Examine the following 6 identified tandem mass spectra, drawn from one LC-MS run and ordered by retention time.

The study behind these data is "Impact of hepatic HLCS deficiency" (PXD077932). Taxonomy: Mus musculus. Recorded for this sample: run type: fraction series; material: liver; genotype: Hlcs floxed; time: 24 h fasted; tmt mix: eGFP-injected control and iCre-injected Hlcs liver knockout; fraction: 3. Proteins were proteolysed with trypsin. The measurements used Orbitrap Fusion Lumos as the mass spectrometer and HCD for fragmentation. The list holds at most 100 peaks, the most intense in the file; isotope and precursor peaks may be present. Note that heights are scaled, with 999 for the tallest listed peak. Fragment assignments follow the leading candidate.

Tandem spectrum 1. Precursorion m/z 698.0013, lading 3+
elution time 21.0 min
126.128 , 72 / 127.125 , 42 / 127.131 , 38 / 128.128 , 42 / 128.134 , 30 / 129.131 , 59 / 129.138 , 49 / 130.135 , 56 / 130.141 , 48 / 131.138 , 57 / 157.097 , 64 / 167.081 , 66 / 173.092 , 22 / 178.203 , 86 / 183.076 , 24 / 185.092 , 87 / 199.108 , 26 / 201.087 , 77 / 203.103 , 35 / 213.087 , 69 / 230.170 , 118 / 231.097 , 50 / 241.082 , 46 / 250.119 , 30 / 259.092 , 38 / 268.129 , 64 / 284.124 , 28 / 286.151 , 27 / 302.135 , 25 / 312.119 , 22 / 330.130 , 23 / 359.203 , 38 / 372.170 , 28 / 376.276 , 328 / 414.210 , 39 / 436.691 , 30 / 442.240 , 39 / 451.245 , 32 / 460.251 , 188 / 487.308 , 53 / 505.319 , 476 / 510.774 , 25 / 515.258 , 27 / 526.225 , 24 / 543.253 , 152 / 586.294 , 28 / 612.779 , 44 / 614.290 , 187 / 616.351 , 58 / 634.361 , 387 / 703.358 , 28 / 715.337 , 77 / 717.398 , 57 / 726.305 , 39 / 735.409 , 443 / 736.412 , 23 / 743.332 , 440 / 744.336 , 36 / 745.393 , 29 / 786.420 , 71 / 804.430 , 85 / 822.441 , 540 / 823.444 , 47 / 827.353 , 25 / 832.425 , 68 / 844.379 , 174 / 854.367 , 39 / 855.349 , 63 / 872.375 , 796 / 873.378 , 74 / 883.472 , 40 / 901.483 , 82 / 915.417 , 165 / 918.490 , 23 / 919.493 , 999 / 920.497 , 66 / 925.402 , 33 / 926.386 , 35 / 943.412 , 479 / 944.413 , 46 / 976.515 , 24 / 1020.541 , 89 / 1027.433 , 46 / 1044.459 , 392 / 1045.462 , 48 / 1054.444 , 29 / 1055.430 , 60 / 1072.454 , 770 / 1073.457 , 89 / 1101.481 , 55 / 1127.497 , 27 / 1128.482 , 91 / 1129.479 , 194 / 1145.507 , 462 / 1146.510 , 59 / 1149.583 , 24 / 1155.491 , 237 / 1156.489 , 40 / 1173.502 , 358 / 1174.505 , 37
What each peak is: 126.13 reporter ion, 127.13 reporter ion, 127.13 reporter ion, 128.13 reporter ion, 128.13 reporter ion, 129.13 reporter ion, 129.14 reporter ion, 130.14 reporter ion, 130.14 reporter ion, 131.14 reporter ion, 157.10 internal PS-CO, 167.08 internal PS-H2O, 173.09 internal EA-CO, 183.08 internal EA-H2O, 185.09 internal PS, 199.11 internal TP, 201.09 internal EA, 203.10 internal ET-CO, 213.09 internal ET-H2O, 230.17 intact tag, 231.10 internal ET, 241.08 internal EE-H2O, 259.09 internal EE, 284.12 internal AET-H2O, 286.15 b2, 302.14 internal AET, 312.12 internal EAE-H2O, 330.13 internal EAE, 359.20 y4-H2O^2, 372.17 b6^2, 376.28 y1, 414.21 b3, 436.69 b7^2, 451.25 y6-H2O^2, 460.25 y6^2, 487.31 y2-H2O, 505.32 y2, 510.77 y7^2, 515.26 a4, 526.23 b4-NH3, 543.25 b4, 586.29 a5, 614.29 b5, 616.35 y3-H2O, 634.36 y3, 715.34 a6, 717.40 y4-H2O, 726.31 b6-NH3, 735.41 y4, 736.41 y4 isotope, 743.33 b6, 744.34 b6 isotope, 804.43 y5-H2O, 822.44 y5, 823.44 y5 isotope, 844.38 a7, 854.37 b7-H2O, 855.35 b7-NH3, 872.38 b7, 873.38 b7 isotope, 901.48 y6-H2O, 915.42 a8, 919.49 y6, 920.50 y6 isotope, 925.40 b8-H2O, 926.39 b8-NH3, 943.41 b8, 944.41 b8 isotope, 1020.54 y7, 1044.46 a9, 1045.46 a9 isotope, 1054.44 b9-H2O, 1055.43 b9-NH3, 1072.45 b9, 1073.46 b9 isotope, 1145.51 a10, 1146.51 a10 isotope, 1149.58 y8, 1155.49 b10-H2O, 1156.49 b10-H2O isotope, 1173.50 b10, 1174.51 b10 isotope
Rank 1: REQEAEEAETPSTEEK[+229.1629] (near certain)
Share of listed intensity explained: 92%
Cleavages seen: 14 of 15
From protein: m7GpppX diphosphatase (Dcps, Q9DAR7)
Residues the ladder does not order: R1-E2

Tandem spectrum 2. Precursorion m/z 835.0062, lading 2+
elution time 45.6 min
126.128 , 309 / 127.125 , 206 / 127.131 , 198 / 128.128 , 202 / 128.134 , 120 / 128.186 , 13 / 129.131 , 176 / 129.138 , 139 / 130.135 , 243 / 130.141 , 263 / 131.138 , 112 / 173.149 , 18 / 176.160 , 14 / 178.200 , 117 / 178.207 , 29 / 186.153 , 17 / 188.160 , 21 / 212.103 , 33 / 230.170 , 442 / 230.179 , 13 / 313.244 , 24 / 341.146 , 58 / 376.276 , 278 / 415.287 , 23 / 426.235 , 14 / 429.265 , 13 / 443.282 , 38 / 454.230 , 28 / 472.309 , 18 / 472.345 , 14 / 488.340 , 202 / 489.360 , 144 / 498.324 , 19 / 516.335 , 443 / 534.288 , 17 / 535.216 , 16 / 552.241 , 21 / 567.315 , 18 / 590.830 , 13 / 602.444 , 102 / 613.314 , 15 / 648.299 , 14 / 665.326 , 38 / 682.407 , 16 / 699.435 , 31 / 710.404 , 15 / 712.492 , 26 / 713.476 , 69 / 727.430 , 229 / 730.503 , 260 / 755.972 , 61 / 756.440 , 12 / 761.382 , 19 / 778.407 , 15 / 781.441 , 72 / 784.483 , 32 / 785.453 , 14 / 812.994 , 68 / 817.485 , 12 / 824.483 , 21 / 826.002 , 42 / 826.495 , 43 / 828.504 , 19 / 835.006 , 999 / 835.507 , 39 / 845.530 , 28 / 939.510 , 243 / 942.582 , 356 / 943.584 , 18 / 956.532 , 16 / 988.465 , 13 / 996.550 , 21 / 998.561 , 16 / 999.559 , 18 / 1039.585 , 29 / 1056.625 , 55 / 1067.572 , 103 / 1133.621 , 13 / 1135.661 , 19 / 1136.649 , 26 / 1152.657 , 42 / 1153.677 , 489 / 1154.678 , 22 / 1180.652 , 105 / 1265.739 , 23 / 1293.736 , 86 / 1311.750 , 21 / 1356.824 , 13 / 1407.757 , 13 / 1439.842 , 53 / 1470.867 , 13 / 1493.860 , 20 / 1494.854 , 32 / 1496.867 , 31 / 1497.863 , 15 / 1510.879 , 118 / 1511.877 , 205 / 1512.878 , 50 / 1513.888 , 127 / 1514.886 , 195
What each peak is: 126.13 reporter ion, 127.13 reporter ion, 127.13 reporter ion, 128.13 reporter ion, 128.13 reporter ion, 129.13 reporter ion, 129.14 reporter ion, 130.14 reporter ion, 130.14 reporter ion, 131.14 reporter ion, 212.10 internal PN, 230.17 intact tag, 341.15 internal PDQ, 376.28 y1, 415.29 internal GK[+229.1629], 454.23 internal PDQL, 488.34 a3, 489.36 y2, 498.32 b3-H2O, 516.34 b3, 534.29 b8^2, 552.24 internal PNPDQ, 567.32 internal PDQLL, 590.83 b9^2, 602.44 y3, 665.33 internal PNPDQL, 699.44 a5, 710.40 b5-NH3, 712.49 y4-H2O, 713.48 y4-NH3, 727.43 b5, 730.50 y4, 755.97 y9^2, 784.48 y10^2, 824.48 b6, 826.00 p-H2O^2, 828.50 y5-NH3, 835.01 p^2, 835.51 p^2 isotope, 845.53 y5, 939.51 b7, 942.58 y6, 943.58 y6 isotope, 1056.63 y7, 1067.57 b8, 1135.66 y8-H2O, 1136.65 y8-NH3, 1152.66 a9, 1153.68 y8, 1154.68 y8 isotope, 1180.65 b9, 1265.74 a10, 1293.74 b10
Rank 1: TGK[+229.1629]PNPDQLLK[+229.1629] (near certain)
Share of listed intensity explained: 81%
Cleavages seen: 10 of 10
From protein: 3-hydroxyanthranilate 3,4-dioxygenase (Haao, Q78JT3)
Residues the ladder does not order: none

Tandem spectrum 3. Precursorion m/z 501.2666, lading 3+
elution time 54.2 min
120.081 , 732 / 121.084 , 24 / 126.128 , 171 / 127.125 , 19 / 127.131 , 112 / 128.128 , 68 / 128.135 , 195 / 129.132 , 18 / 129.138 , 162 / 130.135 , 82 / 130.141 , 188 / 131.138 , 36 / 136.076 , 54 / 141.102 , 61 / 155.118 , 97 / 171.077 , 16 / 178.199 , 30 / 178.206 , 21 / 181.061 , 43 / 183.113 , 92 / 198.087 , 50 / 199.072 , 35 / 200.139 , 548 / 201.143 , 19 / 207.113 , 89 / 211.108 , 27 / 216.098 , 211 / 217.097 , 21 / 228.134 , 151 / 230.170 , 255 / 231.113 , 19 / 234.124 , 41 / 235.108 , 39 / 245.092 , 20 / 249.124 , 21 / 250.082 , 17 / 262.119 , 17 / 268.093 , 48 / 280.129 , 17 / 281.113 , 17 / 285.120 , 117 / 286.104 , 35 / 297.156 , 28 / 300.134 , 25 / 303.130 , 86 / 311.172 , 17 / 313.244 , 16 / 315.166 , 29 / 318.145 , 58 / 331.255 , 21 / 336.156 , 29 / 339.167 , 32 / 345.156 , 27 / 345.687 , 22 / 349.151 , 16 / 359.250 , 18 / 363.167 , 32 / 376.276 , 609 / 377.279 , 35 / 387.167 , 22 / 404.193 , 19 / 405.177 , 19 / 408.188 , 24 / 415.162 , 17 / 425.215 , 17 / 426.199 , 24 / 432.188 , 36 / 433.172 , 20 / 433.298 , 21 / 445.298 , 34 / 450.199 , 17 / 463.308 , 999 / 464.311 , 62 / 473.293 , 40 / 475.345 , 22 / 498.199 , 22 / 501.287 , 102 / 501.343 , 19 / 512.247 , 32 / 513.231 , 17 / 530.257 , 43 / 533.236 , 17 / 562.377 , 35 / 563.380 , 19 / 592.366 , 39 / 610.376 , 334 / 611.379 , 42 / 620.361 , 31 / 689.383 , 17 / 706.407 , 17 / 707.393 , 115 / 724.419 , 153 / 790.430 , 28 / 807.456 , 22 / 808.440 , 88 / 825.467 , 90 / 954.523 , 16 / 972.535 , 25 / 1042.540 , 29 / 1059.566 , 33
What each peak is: 120.08 imm(F), 121.08 imm(F) isotope, 126.13 reporter ion, 127.13 reporter ion, 127.13 reporter ion, 128.13 reporter ion, 128.14 reporter ion, 129.13 reporter ion, 129.14 reporter ion, 130.14 reporter ion, 130.14 reporter ion, 131.14 reporter ion, 198.09 internal SQ-H2O, 200.14 a2, 201.14 a2 isotope, 207.11 internal SF-CO, 211.11 b2-NH3, 216.10 internal SQ, 217.10 internal SF-H2O, 228.13 b2, 230.17 intact tag, 231.11 internal FT-H2O, 234.12 internal NF-CO, 235.11 internal SF, 249.12 internal FT, 262.12 internal NF, 285.12 internal SQS-H2O, 297.16 b3-H2O, 303.13 internal SQS, 315.17 b3, 318.15 internal SFT-H2O, 336.16 internal SFT, 345.16 internal QSF-H2O, 349.15 internal NFS, 359.25 y1-NH3, 363.17 internal QSF, 376.28 y1, 377.28 y1 isotope, 425.22 b4-H2O, 426.20 b4-NH3, 445.30 y2-H2O, 450.20 internal SQSF, 463.31 y2, 464.31 y2 isotope, 512.25 b5-H2O, 513.23 b5-NH3, 530.26 b5, 592.37 y3-H2O, 610.38 y3, 611.38 y3 isotope, 706.41 y4-H2O, 707.39 y4-NH3, 724.42 y4, 807.46 y5-H2O, 808.44 y5-NH3, 825.47 y5, 954.52 y6-H2O, 972.54 y6, 1042.54 y7-NH3, 1059.57 y7
Rank 1: NISQSFTNFSK[+229.1629] (near certain)
Share of listed intensity explained: 84%
Cleavages seen: 9 of 10
From protein: Cytochrome P450 2C29 (Cyp2c29, Q64458)
Residues the ladder does not order: N1-I2

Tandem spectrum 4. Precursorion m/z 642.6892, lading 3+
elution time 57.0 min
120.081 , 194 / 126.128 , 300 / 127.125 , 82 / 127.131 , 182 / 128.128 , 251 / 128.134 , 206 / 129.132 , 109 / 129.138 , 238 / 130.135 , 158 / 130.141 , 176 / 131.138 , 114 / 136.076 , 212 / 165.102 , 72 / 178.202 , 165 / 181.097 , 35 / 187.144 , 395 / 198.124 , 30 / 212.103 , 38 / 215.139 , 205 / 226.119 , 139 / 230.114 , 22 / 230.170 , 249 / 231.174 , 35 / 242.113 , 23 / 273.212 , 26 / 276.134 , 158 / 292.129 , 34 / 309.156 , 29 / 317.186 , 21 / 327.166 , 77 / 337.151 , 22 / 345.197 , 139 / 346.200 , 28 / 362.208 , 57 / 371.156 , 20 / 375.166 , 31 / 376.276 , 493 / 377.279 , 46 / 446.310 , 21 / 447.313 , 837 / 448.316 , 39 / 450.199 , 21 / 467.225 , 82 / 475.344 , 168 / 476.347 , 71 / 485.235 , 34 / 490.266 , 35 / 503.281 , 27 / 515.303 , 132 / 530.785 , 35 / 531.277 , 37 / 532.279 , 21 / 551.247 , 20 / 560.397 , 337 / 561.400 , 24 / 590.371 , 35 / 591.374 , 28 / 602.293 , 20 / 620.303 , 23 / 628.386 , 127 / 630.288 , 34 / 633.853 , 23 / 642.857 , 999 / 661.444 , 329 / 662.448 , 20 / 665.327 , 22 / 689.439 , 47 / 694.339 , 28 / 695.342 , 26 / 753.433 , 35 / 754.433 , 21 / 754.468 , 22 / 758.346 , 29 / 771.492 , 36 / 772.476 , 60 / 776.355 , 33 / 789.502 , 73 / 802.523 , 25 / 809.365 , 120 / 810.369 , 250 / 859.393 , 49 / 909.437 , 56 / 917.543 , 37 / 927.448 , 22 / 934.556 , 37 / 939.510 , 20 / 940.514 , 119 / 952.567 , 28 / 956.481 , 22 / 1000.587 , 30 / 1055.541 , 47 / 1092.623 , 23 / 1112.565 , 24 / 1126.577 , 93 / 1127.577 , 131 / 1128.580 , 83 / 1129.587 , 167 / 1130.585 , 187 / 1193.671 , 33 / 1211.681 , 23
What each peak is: 120.08 imm(F), 126.13 reporter ion, 127.13 reporter ion, 127.13 reporter ion, 128.13 reporter ion, 128.13 reporter ion, 129.13 reporter ion, 129.14 reporter ion, 130.14 reporter ion, 130.14 reporter ion, 131.14 reporter ion, 136.08 imm(Y), 187.14 a2, 198.12 internal QP-CO, 212.10 internal QT-H2O, 215.14 b2, 226.12 internal QP, 230.11 internal QT, 230.17 intact tag, 231.17 intact tag isotope, 276.13 internal FQ, 292.13 internal YQ, 309.16 internal PQT-H2O, 327.17 internal PQT, 362.21 b3, 376.28 y1, 377.28 y1 isotope, 447.31 y2, 448.32 y2 isotope, 450.20 internal GTYQ, 485.24 internal PQTGT, 490.27 b4, 560.40 y3, 561.40 y3 isotope, 661.44 y4, 662.45 y4 isotope, 771.49 y5-H2O, 772.48 y5-NH3, 789.50 y5, 934.56 y6-H2O, 952.57 y6, 956.48 b9-H2O, 1092.62 y8-H2O, 1193.67 y9-H2O, 1211.68 y9
Rank 1: TLFQPQTGTYQTLAK[+229.1629] (near certain)
Share of listed intensity explained: 60%
Cleavages seen: 10 of 14
From protein: SEC24 homolog C, COPII coat complex component (Sec24c, G3X972)
Residues the ladder does not order: T1-L2, P5-Q6, T7-T9

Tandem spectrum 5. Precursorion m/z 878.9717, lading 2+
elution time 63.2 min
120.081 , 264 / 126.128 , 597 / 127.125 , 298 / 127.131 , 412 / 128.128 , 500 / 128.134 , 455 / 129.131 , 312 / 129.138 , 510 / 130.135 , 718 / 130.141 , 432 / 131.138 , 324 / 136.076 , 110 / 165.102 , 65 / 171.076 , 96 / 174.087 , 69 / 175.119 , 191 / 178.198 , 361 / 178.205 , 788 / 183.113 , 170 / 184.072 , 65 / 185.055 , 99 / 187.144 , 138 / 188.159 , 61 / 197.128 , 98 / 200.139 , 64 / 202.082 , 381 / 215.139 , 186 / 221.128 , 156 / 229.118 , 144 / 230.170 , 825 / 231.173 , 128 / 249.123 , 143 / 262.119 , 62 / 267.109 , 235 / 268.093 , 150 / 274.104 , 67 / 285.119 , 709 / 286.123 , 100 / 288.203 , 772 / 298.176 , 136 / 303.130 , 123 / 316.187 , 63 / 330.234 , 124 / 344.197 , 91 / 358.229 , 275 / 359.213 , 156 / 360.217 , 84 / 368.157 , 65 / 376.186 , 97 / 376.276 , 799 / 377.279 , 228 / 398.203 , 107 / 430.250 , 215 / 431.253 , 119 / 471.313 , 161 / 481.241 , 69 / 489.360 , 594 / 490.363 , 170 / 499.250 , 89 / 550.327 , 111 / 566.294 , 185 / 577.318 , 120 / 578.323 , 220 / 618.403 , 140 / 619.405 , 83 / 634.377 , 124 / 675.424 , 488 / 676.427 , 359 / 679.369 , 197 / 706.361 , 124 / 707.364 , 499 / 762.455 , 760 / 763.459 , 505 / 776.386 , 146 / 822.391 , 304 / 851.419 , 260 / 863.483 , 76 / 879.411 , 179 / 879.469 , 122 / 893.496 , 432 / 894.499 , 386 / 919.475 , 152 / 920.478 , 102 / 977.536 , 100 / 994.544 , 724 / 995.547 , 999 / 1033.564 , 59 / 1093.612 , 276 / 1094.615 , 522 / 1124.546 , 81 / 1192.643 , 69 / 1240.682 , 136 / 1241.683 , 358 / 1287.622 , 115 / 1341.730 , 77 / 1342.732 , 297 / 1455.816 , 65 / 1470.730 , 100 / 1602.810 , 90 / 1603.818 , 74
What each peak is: 120.08 imm(F), 126.13 reporter ion, 127.13 reporter ion, 127.13 reporter ion, 128.13 reporter ion, 128.13 reporter ion, 129.13 reporter ion, 129.14 reporter ion, 130.14 reporter ion, 130.14 reporter ion, 131.14 reporter ion, 174.09 a2, 184.07 b2-H2O, 185.06 b2-NH3, 202.08 b2, 230.17 intact tag, 231.17 intact tag isotope, 274.10 internal SGE, 285.12 b3-H2O, 286.12 b3-H2O isotope, 298.18 internal TLT-H2O, 303.13 b3, 316.19 internal TLT, 376.28 y1, 377.28 y1 isotope, 398.20 b4-H2O, 489.36 y2, 490.36 y2 isotope, 499.25 b5-H2O, 618.40 y3, 619.41 y3 isotope, 675.42 y4, 676.43 y4 isotope, 762.46 y5, 763.46 y5 isotope, 893.50 y6, 894.50 y6 isotope, 994.54 y7, 1093.61 y8, 1240.68 y9, 1341.73 y10
Rank 1: NSTLTFVTMSGELK[+229.1629] (near certain)
Share of listed intensity explained: 55%
Cleavages seen: 12 of 13
Residues the ladder does not order: N1-S2

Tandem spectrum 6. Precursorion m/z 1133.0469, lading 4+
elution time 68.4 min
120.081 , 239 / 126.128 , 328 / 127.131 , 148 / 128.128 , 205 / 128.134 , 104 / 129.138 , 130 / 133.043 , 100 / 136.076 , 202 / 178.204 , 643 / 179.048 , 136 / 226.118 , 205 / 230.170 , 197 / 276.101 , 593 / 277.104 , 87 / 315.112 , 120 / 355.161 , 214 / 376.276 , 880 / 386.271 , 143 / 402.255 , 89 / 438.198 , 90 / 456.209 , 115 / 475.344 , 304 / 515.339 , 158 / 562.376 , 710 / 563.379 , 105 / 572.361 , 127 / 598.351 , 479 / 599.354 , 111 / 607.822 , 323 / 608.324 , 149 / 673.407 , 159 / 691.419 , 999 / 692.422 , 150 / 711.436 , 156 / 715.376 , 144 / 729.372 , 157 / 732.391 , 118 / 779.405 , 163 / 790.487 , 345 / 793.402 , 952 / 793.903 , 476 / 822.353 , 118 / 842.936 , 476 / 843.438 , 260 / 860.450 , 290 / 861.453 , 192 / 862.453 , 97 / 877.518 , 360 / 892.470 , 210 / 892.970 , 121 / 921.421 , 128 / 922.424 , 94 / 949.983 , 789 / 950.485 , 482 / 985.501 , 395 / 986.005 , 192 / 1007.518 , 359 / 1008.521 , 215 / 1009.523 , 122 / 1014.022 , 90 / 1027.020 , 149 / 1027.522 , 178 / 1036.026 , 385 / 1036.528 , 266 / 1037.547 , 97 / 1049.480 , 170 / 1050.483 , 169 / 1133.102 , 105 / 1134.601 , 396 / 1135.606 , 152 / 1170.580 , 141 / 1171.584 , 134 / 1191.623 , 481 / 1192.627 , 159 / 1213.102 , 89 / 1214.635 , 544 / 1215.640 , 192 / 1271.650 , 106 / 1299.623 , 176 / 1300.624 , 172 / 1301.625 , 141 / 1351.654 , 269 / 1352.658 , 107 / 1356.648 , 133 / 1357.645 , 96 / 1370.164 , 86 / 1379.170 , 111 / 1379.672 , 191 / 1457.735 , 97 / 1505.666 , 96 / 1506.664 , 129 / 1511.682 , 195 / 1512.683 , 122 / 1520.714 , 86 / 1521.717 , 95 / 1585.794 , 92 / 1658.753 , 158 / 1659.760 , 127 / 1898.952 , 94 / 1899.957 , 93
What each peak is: 120.08 imm(F), 126.13 reporter ion, 127.13 reporter ion, 128.13 reporter ion, 128.13 reporter ion, 129.14 reporter ion, 133.04 imm(C(cam)), 226.12 internal PQ, 230.17 intact tag, 315.11 internal C[+57.0215]GP, 355.16 internal PQE, 376.28 y1, 386.27 b1, 456.21 internal TPQE, 475.34 y2, 562.38 y3, 563.38 y3 isotope, 598.35 b3, 599.35 b3 isotope, 607.82 b9^2, 608.32 b9^2 isotope, 673.41 y4-H2O, 691.42 y4, 692.42 y4 isotope, 711.44 b4, 729.37 b11^2, 790.49 y5, 793.40 b12^2, 793.90 b12^2 isotope, 842.94 b13^2, 843.44 b13^2 isotope, 877.52 y6, 892.47 b14^2, 892.97 b14^2 isotope, 949.98 b15^2, 950.49 b15^2 isotope, 985.50 b16^2, 986.01 b16^2 isotope, 1027.02 b17-H2O^2, 1027.52 b17-H2O^2 isotope, 1036.03 b17^2, 1036.53 b17^2 isotope, 1037.55 y7, 1191.62 y9, 1192.63 y9 isotope, 1213.10 b20^2, 1214.64 b9, 1215.64 b9 isotope, 1271.65 b10, 1351.65 y10, 1352.66 y10 isotope, 1370.16 b24-H2O^2, 1379.17 b24^2, 1379.67 b24^2 isotope, 1457.74 b11, 1511.68 y11, 1512.68 y11 isotope, 1585.79 b12, 1658.75 y12, 1659.76 y12 isotope, 1898.95 b15, 1899.96 b15 isotope
Rank 1: [+229.1629]-RPDLPSGFDGWQVVDATPQETSSGIFC[+57.0215]C[+57.0215]GPC[+57.0215]SVESVK[+229.1629] selected as M+1 (near certain)
Share of listed intensity explained: 71%
Cleavages seen: 25 of 36
From protein: Protein-glutamine gamma-glutamyltransferase K (Tgm1, Q9JLF6)
Residues the ladder does not order: P2-D3, P5-D9, P18-E20, T21-G24, G29-P30